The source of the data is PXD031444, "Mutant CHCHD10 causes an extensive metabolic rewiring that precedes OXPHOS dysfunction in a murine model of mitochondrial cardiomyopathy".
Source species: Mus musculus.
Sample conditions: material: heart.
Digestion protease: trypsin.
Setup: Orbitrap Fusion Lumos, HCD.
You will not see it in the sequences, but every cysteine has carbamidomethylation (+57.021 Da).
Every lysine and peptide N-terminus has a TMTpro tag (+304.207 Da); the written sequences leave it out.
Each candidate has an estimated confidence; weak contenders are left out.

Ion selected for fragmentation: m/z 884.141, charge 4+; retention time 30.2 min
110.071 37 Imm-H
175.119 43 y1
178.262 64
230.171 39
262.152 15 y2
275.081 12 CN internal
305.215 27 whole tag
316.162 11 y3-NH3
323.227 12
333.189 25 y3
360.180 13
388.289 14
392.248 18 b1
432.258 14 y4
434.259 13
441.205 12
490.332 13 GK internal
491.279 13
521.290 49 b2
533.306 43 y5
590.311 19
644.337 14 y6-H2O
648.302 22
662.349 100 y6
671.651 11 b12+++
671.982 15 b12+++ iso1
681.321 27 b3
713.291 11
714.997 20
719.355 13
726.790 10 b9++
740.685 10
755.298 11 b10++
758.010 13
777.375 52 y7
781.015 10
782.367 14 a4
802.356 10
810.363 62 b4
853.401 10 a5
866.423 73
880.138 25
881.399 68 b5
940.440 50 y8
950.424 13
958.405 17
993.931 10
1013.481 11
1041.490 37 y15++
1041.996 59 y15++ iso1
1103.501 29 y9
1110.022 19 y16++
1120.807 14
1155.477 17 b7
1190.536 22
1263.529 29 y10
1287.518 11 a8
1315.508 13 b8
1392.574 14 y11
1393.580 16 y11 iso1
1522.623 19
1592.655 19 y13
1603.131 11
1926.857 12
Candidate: SECEACNCHGKAEECYYDETVASR
P(correct): 99%
Could also be: nothing close
Modified residues: only the fixed ones; Formula: C131[13C]14H223N37[15N]4O53S4; Intensity explained: 65%; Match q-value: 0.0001; Protein match: Laminin subunit alpha-2 (Lama2, Q60675); Protein's organism: Mus musculus; Precursor neutral mass: 3532.535 Da; Stretches of unproven order: C6-N7